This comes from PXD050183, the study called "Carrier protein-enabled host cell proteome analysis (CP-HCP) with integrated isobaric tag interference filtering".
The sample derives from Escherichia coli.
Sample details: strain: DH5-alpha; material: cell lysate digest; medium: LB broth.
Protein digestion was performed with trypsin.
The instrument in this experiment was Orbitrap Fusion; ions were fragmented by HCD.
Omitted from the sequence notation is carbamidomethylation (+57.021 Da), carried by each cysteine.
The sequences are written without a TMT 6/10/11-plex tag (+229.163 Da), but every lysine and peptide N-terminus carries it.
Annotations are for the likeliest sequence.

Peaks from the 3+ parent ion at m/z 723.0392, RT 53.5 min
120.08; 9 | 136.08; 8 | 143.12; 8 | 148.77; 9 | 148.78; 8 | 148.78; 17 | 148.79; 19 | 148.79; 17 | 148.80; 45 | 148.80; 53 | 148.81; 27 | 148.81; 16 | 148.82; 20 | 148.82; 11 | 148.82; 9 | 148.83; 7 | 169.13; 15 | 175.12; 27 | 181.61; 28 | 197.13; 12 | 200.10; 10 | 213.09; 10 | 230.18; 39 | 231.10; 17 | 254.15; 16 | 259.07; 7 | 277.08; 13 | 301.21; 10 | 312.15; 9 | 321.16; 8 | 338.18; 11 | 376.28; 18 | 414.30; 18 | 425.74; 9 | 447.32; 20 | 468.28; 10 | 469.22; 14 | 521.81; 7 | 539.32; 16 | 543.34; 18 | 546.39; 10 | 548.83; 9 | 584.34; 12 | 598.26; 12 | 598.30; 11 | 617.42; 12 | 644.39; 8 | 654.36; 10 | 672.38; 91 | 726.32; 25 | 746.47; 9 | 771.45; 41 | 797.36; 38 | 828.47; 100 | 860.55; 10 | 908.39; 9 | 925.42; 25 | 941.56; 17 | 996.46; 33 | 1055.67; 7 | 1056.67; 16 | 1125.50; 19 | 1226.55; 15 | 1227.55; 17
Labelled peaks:
175.12,y1
338.18,y2
469.22,y3
598.26,y4
726.32,y5
797.36,y6
925.42,y7
996.46,y8
1125.50,y9
1226.55,y10
672.38,b4
771.45,b5
828.47,b6
941.56,b7
321.16,y2-NH3
908.39,y7-NH3
200.10,int AQ
213.09,int TE-H2O
231.10,int TE
136.08,Imm-Y
1227.55,y10 iso1
Candidates, best first:
  ALEEVGLTEAQAQEMYR [0.99]
Theoretical neutral mass: 2166.0830 Da | Bond coverage: 13 of 16 | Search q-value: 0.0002 | Measured neutral mass: 2166.096 Da